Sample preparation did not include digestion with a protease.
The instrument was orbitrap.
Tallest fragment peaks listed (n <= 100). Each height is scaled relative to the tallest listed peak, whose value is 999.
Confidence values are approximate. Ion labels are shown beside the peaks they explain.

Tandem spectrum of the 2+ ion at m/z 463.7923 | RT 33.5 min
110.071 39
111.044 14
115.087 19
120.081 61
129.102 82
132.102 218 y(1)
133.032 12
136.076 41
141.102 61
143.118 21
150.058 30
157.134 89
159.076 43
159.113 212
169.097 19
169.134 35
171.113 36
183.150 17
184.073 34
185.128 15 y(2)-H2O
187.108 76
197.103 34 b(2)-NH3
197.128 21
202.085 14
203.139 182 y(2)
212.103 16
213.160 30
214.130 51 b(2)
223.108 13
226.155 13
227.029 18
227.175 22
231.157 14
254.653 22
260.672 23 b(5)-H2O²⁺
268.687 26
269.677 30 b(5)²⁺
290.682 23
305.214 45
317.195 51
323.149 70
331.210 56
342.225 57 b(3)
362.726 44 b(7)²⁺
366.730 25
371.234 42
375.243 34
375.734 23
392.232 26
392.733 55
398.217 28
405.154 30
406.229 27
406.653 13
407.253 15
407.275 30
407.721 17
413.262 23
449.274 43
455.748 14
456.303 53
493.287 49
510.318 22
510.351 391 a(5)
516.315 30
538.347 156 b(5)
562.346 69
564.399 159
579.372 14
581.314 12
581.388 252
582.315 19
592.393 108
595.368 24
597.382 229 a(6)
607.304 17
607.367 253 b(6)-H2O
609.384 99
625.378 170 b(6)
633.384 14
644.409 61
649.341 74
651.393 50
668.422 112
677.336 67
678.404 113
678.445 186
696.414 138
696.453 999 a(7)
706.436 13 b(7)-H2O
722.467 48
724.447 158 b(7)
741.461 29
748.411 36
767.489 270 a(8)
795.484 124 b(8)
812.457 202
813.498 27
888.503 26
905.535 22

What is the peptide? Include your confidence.
GRKPVSVAI
Reliability: almost certain

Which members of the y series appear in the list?
y1 and y2.

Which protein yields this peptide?
FERM domain-containing protein 8 (FRMD8, Q9BZ67), residues 288 to 296.

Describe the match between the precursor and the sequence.
Compared with the calculated m/z (463.7927), the error amounts to -0.9 ppm.

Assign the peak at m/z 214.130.
m/z 214.130 corresponds to b(2), i.e. the first 2 residues (GR), charge 1+.